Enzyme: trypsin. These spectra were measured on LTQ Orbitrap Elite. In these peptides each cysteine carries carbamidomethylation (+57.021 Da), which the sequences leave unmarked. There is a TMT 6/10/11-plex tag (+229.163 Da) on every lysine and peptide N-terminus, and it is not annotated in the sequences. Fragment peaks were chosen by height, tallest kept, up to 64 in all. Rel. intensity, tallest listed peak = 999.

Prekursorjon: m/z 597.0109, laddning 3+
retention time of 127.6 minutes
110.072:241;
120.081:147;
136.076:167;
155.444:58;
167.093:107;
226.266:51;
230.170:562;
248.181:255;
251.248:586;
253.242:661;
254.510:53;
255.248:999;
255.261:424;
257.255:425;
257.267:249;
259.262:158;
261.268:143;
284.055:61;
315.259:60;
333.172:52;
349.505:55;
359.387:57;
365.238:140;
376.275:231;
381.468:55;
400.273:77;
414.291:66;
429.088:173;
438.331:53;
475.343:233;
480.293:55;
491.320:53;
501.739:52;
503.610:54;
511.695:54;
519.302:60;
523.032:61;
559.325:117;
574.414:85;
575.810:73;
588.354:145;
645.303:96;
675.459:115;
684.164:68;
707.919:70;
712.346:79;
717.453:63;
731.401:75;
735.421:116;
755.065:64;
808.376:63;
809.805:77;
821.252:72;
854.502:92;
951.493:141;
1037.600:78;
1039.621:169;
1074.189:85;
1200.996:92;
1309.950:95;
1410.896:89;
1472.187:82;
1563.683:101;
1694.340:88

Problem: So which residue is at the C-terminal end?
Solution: Lysine (K)

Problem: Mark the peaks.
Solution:
m/z 120.081: Imm-F
m/z 136.076: Imm-Y
m/z 230.170: whole tag
m/z 376.275: y1
m/z 400.273: b2
m/z 475.343: y2
m/z 574.414: y3
m/z 588.354: b4
m/z 675.459: y4
m/z 735.421: b5
m/z 951.493: b7

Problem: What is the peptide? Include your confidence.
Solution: GISTFSEYTVVK [99%]

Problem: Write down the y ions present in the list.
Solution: y1, y2, y3 and y4.

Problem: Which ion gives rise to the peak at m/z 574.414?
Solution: The peak at m/z 574.414 belongs to y3, i.e. the last 3 residues (VVK), charge 1+.

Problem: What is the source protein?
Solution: Alcohol dehydrogenase 1-like (A0A3Q2GMJ4), residues 143 to 154.